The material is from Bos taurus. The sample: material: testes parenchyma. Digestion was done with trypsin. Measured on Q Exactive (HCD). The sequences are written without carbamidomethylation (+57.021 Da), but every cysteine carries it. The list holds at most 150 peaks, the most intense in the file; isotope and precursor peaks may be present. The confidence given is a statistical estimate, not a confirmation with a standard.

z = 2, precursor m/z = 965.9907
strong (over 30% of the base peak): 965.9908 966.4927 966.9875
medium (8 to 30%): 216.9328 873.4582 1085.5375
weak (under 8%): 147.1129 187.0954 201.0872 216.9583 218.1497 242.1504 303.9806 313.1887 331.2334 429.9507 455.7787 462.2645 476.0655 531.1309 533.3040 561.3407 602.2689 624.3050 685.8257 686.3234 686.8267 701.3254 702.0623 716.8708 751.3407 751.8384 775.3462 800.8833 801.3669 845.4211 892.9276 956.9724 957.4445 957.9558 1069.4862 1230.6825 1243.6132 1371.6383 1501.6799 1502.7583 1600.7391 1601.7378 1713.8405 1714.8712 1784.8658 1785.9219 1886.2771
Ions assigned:
- y1, 147.1129
- y2, 218.1497
- b2, 242.1504
- b3, 313.1887
- y3, 331.2334
- y5, 561.3407
- b13^2+, 685.8257
- b13^2+ 13C, 686.3234
- b13^2+ 13C2, 686.8267
- b7, 701.3254
- y13^2+, 716.8708
- b14^2+, 751.3407
- b14^2+ 13C, 751.8384
- b15^2+, 800.8833
- y16^2+, 845.4211
- b17^2+, 892.9276
- p-H2O^2+, 956.9724
- p^2+, 965.9908
- p^2+ 13C, 966.4927
- p^2+ 13C2, 966.9875
- b14, 1501.6799
- b15, 1600.7391
- b15 13C, 1601.7378
- b16, 1713.8405
- b17, 1784.8658
Match: LQAADMAPSREAEMVLAK (99%)
Modifications: none | Precursor mass error: +0.8 ppm | Share of listed intensity explained: 72% | Bonds covered: 9 of 17 | From protein: Microtubule-associated protein 4 (MAP4, P36225) | Protein's organism: Bos taurus | Neutral mass: 1929.967 Da | Order not shown by the fragments: L1-Q2, A4-D5, M6-A7, P8-E13